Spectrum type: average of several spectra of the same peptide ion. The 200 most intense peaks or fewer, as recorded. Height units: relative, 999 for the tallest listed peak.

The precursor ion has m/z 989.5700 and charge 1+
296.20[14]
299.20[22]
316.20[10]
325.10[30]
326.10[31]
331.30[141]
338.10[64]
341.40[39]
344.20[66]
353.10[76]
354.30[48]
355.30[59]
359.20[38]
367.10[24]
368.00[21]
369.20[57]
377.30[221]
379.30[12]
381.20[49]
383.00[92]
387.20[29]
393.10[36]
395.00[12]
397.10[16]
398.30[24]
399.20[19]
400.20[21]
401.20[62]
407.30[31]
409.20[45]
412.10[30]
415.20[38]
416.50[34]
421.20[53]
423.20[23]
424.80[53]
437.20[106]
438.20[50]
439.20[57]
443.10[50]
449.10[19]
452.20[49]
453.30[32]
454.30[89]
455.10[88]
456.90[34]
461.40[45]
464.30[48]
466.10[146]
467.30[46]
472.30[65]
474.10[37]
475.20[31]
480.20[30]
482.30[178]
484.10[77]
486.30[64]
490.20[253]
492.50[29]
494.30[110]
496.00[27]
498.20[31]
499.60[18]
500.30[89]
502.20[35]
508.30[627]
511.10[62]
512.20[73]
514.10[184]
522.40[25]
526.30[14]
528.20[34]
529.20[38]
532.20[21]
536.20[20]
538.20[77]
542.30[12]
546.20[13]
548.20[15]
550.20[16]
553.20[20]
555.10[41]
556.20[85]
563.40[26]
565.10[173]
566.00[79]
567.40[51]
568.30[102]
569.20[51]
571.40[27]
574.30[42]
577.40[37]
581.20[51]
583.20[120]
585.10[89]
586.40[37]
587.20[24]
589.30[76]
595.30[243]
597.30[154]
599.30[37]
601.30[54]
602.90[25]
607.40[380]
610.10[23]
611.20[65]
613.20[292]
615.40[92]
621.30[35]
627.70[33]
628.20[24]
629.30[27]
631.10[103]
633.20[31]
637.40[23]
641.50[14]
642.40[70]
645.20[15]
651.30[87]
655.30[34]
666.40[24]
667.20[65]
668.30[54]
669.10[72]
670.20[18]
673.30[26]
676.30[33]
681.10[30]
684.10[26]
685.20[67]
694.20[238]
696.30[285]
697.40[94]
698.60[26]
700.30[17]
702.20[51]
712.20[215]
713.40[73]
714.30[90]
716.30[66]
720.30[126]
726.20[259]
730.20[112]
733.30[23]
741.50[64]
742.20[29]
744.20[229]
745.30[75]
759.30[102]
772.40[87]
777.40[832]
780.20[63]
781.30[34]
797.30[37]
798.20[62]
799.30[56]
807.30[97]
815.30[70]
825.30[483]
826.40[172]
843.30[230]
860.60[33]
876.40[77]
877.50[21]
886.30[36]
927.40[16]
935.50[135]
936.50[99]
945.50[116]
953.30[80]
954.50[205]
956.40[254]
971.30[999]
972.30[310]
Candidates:
1. LVGLVMTEK: 0.99
Modified residues: none
Calculated monoisotopic mass: 988.5627 Da
From protein: Aminomethyltransferase (gcvT, P27248)
Organism: Escherichia coli
Order not fixed by the main ion series: L1-V2
Peak assignments: 377.30 y3, 454.30 a5, 482.30 b5, 490.20 y4-H2O, 508.30 y4, 595.30 b6-H2O, 607.40 y5, 696.30 b7-H2O, 697.40 b7-H2O 13C, 714.30 b7, 720.30 y6, 759.30 y7-H2O, 777.40 y7, 825.30 b8-H2O, 826.40 b8-H2O 13C, 843.30 b8, 971.30 prec-H2O

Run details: The analysed material came from Escherichia coli. Fragmentation: CID. Fragment masses are of low resolution, good to about 0.5 m/z.